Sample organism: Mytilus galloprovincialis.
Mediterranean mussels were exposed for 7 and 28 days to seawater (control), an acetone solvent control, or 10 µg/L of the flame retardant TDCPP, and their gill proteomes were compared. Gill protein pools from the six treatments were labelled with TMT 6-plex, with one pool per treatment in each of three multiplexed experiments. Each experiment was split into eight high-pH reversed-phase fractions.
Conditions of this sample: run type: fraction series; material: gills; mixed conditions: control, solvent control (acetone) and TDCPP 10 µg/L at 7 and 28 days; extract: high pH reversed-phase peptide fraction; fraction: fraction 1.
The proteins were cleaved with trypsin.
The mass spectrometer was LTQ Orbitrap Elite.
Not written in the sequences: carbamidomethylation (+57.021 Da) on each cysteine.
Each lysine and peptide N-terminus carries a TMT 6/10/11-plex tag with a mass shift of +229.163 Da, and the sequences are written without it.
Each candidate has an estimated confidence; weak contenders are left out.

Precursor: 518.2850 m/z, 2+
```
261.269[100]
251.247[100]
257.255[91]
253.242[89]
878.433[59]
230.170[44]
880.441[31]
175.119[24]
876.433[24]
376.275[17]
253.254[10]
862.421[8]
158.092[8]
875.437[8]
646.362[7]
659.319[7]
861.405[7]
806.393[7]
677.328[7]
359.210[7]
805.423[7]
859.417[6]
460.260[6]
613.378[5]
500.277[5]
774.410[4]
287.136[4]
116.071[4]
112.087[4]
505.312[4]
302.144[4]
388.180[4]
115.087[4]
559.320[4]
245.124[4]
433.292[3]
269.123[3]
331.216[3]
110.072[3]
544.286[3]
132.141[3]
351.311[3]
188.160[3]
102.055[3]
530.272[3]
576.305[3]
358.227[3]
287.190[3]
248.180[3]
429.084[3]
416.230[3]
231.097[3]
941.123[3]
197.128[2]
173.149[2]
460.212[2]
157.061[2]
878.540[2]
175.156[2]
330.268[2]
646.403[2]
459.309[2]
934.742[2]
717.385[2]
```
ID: ETVSAGSR
ID confidence: probable, 90%
Modifications: only the fixed ones
Chemical formula: C39[13C]4H75N12[15N]O16
Mass error: -0.5 ppm
Matched intensity: 16%
Bond coverage: 7 of 7
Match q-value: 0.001
Source protein: Pericentriolar material 1 protein (MGAL_10B075933, A0A8B6DK06)
Position in protein: 457-464
Measured neutral mass: 1034.555 Da
Order not fixed by the main ion series: none
Peak identities: 230.170 -> cleaved tag | 175.119 -> y1 | 158.092 -> y1-NH3 | 646.362 -> b4 | 359.210 -> b1 | 460.260 -> b2 | 774.410 -> b6 | 112.087 -> immonium R-NH3 | 302.144 -> y3-NH3 | 559.320 -> b3 | 245.124 -> y2-NH3 | 331.216 -> a1 | 102.055 -> immonium E | 576.305 -> y6 | 460.212 -> y5-NH3 | 717.385 -> b5